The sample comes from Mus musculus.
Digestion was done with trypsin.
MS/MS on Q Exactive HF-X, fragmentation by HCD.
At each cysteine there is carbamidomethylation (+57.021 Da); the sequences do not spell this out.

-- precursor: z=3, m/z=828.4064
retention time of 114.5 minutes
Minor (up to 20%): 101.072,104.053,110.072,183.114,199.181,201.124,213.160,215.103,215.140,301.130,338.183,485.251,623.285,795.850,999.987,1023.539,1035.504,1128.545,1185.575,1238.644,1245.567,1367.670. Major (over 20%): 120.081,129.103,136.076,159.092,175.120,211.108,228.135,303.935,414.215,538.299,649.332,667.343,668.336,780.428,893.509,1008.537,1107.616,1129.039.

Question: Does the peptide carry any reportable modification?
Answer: Negative.

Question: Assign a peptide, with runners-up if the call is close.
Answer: INWAMEDKQEMVDIIETVYR, 99%

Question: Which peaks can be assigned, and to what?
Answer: 780.43 y6+ | 1008.54 y8+ | 667.34 y5+ | 228.14 b2+ | 159.09 imm(W) | 538.30 y4+ | 893.51 y7+ | 1129.04 y18++ isotope | 1107.62 y9+ | 175.12 y1+ | 649.33 y5-H2O+ | 136.08 imm(Y) | 414.22 b3+ | 211.11 b2-NH3+ | 338.18 y2+ | 1035.50 y17++ | 104.05 imm(M) | 201.12 int TV | 1245.57 b10+ | 101.07 imm(Q) | 1128.55 y18++ | 795.85 b13++ | 485.25 b4+ | 1238.64 y10+ | 301.13 int NW | 1367.67 y11+ | 623.29 b10++ | 999.99 y16++ | 183.11 int TV-H2O | 215.10 int VD | 1185.58 y19++

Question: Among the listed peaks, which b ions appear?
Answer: b2, b3, b4, b10 and b13.